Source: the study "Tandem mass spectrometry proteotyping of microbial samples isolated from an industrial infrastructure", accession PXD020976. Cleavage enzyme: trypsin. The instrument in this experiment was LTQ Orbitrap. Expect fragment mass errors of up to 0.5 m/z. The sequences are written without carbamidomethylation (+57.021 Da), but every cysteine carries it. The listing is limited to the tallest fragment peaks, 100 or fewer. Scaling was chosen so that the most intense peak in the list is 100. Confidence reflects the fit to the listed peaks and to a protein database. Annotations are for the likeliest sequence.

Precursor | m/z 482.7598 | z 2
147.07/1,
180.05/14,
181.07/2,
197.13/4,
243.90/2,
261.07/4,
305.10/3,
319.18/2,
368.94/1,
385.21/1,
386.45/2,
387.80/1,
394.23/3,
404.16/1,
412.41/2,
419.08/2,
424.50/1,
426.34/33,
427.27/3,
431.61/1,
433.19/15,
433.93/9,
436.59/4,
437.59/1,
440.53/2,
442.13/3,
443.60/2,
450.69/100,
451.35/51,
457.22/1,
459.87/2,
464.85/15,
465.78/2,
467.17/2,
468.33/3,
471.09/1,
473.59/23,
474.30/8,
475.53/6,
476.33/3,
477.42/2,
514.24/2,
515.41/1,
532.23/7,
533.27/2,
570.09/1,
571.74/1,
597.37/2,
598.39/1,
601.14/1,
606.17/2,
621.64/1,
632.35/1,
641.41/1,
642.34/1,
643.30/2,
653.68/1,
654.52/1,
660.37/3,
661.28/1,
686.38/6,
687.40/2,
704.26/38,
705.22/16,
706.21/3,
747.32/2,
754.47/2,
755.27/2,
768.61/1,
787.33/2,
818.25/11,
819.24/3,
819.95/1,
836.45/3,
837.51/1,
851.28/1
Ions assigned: y3 305.10; y5 532.23; y7 704.26; y8++ 426.34; b2 261.07; b4 433.19; b6 660.37; b8 818.25; y7-H2O 686.38; b6-NH3 643.30; precursor-H2O++ 473.59; b6 13C 661.28; y7 13C 705.22; b8 13C 819.24
Best match: LM[Oxidation]GDKVSAK
Reliability: very high
Other possibilities: -
Modifications: oxidation on M2 | Intensity explained: 35% | Neutral mass: 963.505 Da